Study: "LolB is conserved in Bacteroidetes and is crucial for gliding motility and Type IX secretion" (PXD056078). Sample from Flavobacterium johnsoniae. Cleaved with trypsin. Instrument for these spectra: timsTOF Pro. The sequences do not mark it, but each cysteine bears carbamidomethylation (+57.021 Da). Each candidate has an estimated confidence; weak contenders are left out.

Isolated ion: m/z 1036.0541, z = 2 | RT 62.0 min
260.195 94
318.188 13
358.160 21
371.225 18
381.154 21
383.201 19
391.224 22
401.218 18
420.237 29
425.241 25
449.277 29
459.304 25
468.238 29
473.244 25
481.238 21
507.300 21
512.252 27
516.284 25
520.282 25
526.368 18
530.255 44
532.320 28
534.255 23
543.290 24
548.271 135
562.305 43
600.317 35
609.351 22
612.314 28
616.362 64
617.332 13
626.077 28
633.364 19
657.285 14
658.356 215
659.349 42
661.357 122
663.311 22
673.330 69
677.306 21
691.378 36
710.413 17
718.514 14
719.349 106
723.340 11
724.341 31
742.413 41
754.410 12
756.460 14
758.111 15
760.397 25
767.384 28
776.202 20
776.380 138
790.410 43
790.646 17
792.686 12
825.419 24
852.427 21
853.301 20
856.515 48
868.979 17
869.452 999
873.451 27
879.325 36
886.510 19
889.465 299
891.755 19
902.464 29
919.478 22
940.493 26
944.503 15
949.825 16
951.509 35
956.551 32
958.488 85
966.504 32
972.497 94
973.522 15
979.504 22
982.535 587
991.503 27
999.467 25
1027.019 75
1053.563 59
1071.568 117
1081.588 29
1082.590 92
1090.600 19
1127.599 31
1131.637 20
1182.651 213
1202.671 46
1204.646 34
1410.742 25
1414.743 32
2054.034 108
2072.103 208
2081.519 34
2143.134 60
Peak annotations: 260.195 is y(2), 358.160 is int(ELD), 401.218 is b(4)-18, 512.252 is int(PWDL), 530.255 is b(5)-18, 543.290 is y(4)-18, 548.271 is b(5), 633.364 is a(6), 658.356 is y(5), 661.357 is b(6), 776.380 is b(7), 852.427 is y(7)-17, 869.452 is y(7), 889.465 is b(8), 972.497 is b(9)-18, 982.535 is y(8), 1071.568 is b(10)-18, 1182.651 is y(10), 1202.671 is b(11)
Peptide call: VAFTELDITVLPNPWDLK - 99%
Modified residues: none; Molecular formula: C98H151N21O28; Theoretical neutral mass: 2070.1037 Da; Explained intensity: 55%; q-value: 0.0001; Order not fixed by the main ion series: V1-E5, T9-V10, P12-N13, P14-D16, L17-K18